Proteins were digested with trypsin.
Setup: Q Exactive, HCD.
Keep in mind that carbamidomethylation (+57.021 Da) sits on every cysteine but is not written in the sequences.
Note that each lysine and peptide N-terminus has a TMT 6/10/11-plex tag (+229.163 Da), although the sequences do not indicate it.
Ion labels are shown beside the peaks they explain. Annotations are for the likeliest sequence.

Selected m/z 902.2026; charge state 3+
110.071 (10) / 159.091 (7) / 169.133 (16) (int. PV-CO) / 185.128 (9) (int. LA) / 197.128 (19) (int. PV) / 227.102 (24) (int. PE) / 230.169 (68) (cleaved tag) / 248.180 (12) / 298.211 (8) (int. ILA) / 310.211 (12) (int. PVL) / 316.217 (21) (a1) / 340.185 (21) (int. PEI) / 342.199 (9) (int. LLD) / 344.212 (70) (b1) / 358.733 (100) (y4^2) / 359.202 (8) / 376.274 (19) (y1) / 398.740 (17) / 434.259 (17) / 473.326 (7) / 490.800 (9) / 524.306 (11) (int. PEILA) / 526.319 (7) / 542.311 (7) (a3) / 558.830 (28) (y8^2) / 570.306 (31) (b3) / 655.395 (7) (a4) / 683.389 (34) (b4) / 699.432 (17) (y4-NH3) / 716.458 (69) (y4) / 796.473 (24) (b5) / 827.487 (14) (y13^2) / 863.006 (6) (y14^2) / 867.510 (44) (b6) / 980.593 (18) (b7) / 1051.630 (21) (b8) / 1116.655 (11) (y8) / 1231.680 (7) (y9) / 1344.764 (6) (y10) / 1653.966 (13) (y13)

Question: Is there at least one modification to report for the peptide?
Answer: No modifications to list.

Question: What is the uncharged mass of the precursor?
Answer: That works out to 2703.586 Da: (m/z − 1.00728) × 3.

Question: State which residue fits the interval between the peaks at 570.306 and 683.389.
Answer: The gap is 113.083, which matches leucine or isoleucine (L/I), residue mass 113.084.

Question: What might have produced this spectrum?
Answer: NPEILAIAPVLLDALTDPSRK
Confidence: 0.99
Lower-ranked matches: none

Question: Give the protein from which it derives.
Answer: Stalled ribosome sensor GCN1 (Gcn1, E9PVA8), residues 1571 to 1591.